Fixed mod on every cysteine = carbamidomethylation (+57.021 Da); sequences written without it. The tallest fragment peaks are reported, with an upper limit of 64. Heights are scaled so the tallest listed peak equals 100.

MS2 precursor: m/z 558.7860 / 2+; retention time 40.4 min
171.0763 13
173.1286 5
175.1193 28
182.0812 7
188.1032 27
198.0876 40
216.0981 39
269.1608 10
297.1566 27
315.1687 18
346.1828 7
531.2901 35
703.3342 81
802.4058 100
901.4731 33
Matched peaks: [(175.12, "y1 +R"), (531.29, "y4 +ENL"), (703.33, "y6 +GD"), (802.41, "y7 +V"), (901.47, "y8 +V"), (216.10, "b2 +NT"), (315.17, "b3 +V"), (198.09, "b2-18"), (297.16, "b3-18"), (188.10, "a2")]
Candidate: NTVVGDENLR
P(correct): 99%
Chemical formula: C45H77N15O18 | Mass error: +0.3 ppm | Explained intensity: 91% | Bond coverage: 5 of 9 | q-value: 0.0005 | Protein: ABC transporter protein (THAPSDRAFT_264421, B8CDY3) | Location: 142-151 | Order not fixed by the main ion series: N1-T2, G5-D6, E7-L9

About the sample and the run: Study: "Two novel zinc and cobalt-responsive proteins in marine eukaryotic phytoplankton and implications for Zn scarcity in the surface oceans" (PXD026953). Log-phase biomass pooled from duplicate cultures; SDS/HEPES lysis, DTT/iodoacetamide, magnetic bead (SP3-like) cleanup, overnight trypsin digestion; reverse-phase LC-MS/MS on a Q Exactive, technical triplicate injections, spectral counting. The sample: organism: Thalassiosira pseudonana; strain: CCMP1335; material: whole cells; treatment: cobalt added (no zinc); time: log phase; medium: EDTA-buffered trace metal seawater medium. The proteins were cleaved with trypsin. The mass spectrometer used for acquisition was Q Exactive.